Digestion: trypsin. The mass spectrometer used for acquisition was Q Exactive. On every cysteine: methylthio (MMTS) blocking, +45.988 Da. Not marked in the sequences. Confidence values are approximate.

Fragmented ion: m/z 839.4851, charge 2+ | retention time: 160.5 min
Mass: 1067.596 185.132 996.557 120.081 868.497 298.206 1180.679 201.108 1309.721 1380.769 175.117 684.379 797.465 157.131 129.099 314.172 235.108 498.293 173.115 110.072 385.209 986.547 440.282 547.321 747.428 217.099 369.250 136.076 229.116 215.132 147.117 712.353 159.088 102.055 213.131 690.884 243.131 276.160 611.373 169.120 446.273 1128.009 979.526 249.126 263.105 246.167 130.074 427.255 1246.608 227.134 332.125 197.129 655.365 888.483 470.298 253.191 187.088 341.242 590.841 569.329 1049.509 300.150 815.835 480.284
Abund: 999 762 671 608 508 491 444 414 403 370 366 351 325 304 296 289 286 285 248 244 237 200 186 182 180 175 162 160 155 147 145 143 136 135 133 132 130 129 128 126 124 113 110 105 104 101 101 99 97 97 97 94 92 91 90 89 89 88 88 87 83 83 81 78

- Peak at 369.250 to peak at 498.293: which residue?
  A residue mass of 129.043, that of glutamate (E), matches the observed gap of 129.043.

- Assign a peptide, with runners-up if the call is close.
  ALLAELAQALHTSLAR [99%]

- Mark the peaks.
  imm(E)	102.055
imm(H)	110.072
a2	157.131
y1	175.117
b2	185.132
internal LAE	314.172
b4	369.250
internal AELA	385.209
internal LLAE	427.255
y4	446.273
a5	470.298
b5-H2O	480.284
b5	498.293
y5	547.321
y11²⁺	590.841
b6	611.373
y12²⁺	655.365
y6	684.379
y13²⁺	690.884
y14²⁺	747.428
y7	797.465
y8	868.497
y9-NH3	979.526
y9	996.557
y10	1067.596
y11	1180.679
y12	1309.721
y13	1380.769

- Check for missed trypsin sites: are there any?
  The peptide contains none.